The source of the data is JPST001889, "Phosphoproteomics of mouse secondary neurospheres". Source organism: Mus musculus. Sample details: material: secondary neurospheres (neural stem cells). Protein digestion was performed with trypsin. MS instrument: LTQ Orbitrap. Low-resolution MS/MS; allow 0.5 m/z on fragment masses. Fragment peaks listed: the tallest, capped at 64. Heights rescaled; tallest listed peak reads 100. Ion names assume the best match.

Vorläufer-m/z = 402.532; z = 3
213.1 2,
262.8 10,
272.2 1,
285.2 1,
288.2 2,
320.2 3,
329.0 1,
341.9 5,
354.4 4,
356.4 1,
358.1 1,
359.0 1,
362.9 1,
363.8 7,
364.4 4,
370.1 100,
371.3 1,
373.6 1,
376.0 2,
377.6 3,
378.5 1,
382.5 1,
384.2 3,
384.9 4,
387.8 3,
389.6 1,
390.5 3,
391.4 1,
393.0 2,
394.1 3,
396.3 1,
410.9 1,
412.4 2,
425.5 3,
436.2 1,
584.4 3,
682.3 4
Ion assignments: {"y3 +HLR": 425.5, "y4 2+ +V": 262.8, "y5 2+ +D": 320.2, "b5": 682.3, "b5 2+": 341.9, "b3-H3PO4": 354.4, "b5-H3PO4": 584.4, "p-H3PO4 3+": 370.1}
Peptide candidates:
#1 RKS[Phospho]DDVHLR - 99%
Modified residues: phosphorylation on S3; Chemical formula: C46H81N18O18P; Bond coverage: 3 of 8; Neutral mass: 1204.574 Da